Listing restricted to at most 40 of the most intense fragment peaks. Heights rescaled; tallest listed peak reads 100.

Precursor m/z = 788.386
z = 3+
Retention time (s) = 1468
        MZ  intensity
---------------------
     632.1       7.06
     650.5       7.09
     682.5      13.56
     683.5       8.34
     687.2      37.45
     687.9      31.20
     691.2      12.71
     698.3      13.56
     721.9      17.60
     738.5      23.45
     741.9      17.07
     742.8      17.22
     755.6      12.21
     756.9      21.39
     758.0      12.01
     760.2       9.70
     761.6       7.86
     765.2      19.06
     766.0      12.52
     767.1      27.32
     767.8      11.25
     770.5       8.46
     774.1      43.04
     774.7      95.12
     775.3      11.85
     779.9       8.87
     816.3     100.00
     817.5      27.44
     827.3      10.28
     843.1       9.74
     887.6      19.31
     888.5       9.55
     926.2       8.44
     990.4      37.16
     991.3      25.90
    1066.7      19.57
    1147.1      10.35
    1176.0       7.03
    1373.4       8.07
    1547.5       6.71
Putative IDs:
1) YEGPKGGPGM[+15.9949]PEM[+15.9949]LAPTSSIVGR (90%)
Mods: oxidation on M10 and oxidation on M13
Calculated monoisotopic mass: 2362.1297 Da
Bonds covered: 7 of 22
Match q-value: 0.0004
Protein's organism: Trichococcus patagoniensis
Observed mass: 2362.136 Da
Identified fragments:
| m/z | ion |
|---|---|
| 632.1 | b6+ |
| 682.5 | b13++ |
| 687.2 | y13++ |
| 691.2 | y21+++ |
| 765.2 | b15-H2O++ |
| 774.7 | b15++ |
| 816.3 | y8+ |
| 887.6 | y9+ |
| 888.5 | y9+ M+1 |
| 990.4 | b10+ |
| 991.3 | b10+ M+1 |
| 1066.7 | b21++ |
| 1373.4 | y13+ |
| 1547.5 | b15+ |

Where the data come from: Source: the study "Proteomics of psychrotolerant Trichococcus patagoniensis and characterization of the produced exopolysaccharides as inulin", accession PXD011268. Sample species: Trichococcus patagoniensis. The sample: strain: DSM 18806T; material: cells; treatment: growth at 30 °C; extract: French press lysate, in-gel tryptic digest; fraction: gel slice b. Protease: trypsin. For these measurements the instrument was LTQ Orbitrap and fragmentation was done by CID. Fragment m/z values are accurate only to about 0.5.